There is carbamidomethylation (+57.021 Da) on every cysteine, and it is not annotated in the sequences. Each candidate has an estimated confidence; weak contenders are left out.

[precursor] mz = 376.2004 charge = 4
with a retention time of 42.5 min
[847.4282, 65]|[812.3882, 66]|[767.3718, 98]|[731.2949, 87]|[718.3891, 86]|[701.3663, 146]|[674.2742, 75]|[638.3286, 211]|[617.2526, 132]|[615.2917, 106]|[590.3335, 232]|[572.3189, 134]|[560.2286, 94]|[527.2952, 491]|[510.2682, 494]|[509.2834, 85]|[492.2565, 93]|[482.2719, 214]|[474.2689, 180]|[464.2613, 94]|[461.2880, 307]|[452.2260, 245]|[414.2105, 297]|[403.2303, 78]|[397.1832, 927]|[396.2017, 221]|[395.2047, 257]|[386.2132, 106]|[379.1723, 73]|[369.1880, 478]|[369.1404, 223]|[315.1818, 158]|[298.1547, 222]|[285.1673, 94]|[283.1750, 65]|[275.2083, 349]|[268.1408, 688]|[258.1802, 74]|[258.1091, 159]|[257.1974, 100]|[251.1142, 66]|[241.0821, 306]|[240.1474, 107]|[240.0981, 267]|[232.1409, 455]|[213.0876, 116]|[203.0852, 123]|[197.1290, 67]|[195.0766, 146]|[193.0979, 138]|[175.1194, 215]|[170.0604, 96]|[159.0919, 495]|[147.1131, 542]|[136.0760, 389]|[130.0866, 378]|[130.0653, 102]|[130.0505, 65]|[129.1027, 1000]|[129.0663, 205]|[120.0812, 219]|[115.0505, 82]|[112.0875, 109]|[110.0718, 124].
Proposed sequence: QRELQEQEWKK, 99%
Chemical formula: C65H104N20O21
Explained intensity: 59%
Stretches of unproven order: Q1-R2
Interpreted peaks: 147.1131 y1 +K; 275.2083 y2 +K; 461.2880 y3 +W; 590.3335 y4 +E; 718.3891 y5 +Q; 847.4282 y6 +E; 285.1673 b2 +QR; 414.2105 b3 +E; 527.2952 b4 +L; 129.1027 y1-18; 130.0866 y1-17; 257.1974 y2-18; 258.1802 y2-17; 572.3189 y4-18; 701.3663 y5-17; 268.1408 b2-17; 396.2017 b3-18; 397.1832 b3-17; 509.2834 b4-18; 510.2682 b4-17; 638.3286 b5-17; 767.3718 b6-17; 386.2132 a3; 240.0981 int. QE-18; 258.1091 int. QE; 315.1818 int. WK; 112.0875 immonium R-17; 159.0919 immonium W

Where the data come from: Species sampled: Homo sapiens. Experimental condition: strain: HEK293T; material: cells; method: Q Exactive, data-dependent MS/MS. The peptides result from digestion with trypsin. The data were collected using HCD fragmentation.